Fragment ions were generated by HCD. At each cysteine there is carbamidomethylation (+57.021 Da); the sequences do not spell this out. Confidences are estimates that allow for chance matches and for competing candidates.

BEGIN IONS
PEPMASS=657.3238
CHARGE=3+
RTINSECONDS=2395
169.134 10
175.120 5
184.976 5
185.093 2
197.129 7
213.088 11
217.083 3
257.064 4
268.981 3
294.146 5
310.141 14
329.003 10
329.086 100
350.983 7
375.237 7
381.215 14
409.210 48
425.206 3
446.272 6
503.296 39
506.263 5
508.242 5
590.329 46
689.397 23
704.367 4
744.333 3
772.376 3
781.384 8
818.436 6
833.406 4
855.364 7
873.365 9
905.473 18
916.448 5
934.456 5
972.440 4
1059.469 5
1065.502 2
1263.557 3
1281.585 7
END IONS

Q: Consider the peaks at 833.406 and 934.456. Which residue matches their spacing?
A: The peaks are 101.050 apart, matching threonine (T) with residue mass 101.048.

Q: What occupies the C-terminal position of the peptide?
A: That is arginine (R).

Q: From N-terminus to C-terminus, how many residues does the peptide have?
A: The peptide is 19 residues long.

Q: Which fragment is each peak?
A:
409.21: b4
590.33: y6
503.30: y5
689.40: y7
905.47: y9
381.22: a4
310.14: b3
213.09: b2
169.13: internal PV-CO
781.38: y15²⁺
197.13: internal PV
375.24: y3
818.44: y8
446.27: y4
175.12: y1
506.26: b5
934.46: b9
916.45: b9-H2O
833.41: b8
704.37: b7
772.38: y15-H2O²⁺
425.21: internal PPTE
217.08: internal SE
1263.56: b12-H2O
185.09: a2
1065.50: b10

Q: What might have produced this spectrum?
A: PDPVPPTETMSEVSGATVR (0.99)

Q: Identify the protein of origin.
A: Sterile alpha motif domain-containing protein 15 (SAMD15, Q9P1V8), residues 159 to 177.

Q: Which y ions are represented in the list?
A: y1, y3, y4, y5, y6, y7, y8, y9 and y15.

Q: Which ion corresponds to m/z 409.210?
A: The signal at m/z 409.210 is annotated b4: the first 4 residues (PDPV), charge 1+.

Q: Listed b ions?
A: b2, b3, b4, b5, b7, b8, b9 and b10.